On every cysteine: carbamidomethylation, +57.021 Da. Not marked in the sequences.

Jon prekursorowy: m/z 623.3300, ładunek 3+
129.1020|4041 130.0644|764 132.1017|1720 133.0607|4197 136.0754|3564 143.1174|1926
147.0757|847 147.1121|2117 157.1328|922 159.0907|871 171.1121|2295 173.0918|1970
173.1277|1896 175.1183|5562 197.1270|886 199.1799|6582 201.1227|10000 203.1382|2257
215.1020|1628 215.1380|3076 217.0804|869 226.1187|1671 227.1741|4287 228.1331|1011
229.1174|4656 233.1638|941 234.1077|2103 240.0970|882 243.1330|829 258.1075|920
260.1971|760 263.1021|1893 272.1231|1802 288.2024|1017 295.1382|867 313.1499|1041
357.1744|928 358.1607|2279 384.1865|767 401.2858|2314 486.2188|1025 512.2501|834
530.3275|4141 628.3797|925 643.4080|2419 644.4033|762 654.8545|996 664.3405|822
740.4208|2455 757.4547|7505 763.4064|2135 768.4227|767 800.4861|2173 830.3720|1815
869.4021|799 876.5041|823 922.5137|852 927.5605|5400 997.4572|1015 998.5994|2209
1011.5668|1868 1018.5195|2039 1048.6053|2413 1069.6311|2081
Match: DLEQPSQAAGINLEIIR with an M+1 precursor [0.65] or DLEQPSQ(deam)AAGINLEIIR [0.25]
Organism: Homo sapiens
Neutral mass: 1866.968 Da (M+1 peak)
Fragment assignments for the first candidate: 201.1227 [a2], 757.4547 [y6], 175.1183 [y1], 927.5605 [y8], 229.1174 [b2], 530.3275 [y4], 740.4208 [y6-NH3], 643.4080 [y5], 401.2858 [y3], 358.1607 [b3], 998.5994 [y9], 1069.6311 [y10], 313.1499 [internal-QPS], 486.2188 [b4], 288.2024 [y2], 997.4572 [b10], 357.1744 [internal-NLE], 295.1382 [internal-QPS-H2O], 869.4021 [b8], 384.1865 [internal-PSQA]

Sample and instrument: The origin of the sample is Homo sapiens. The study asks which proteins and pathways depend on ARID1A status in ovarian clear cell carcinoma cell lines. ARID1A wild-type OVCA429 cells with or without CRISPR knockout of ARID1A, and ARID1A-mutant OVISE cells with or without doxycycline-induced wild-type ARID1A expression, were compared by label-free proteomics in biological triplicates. Recorded for this sample: material: cultured cells; medium: RPMI 1640 with 10% fetal calf serum. Protease used: trypsin. Peptides were fragmented with HCD.